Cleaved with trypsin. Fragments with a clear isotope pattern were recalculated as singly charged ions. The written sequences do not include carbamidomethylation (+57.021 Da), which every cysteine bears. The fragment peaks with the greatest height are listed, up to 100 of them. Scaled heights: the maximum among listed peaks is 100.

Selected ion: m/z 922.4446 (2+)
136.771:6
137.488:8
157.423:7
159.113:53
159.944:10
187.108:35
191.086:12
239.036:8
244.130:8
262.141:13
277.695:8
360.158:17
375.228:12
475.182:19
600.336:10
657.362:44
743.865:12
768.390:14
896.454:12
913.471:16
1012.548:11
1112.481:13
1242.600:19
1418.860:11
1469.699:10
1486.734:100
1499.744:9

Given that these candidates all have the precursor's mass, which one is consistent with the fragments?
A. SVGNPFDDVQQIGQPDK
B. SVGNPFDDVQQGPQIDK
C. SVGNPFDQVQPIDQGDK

Answer B: SVGNPFDDVQQGPQIDK.

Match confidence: 0.99
Fragment annotation:
a2: 159.113
b2: 187.108
b3: 244.130
y2: 262.141
int(PFD): 360.158
y3: 375.228
int(PFDD): 475.182
y5: 600.336
y6: 657.362
y13++: 743.865
y7-NH3: 768.390
y8-NH3: 896.454
y8: 913.471
y9: 1012.548
y11: 1242.600
y13-NH3: 1469.699
y13: 1486.734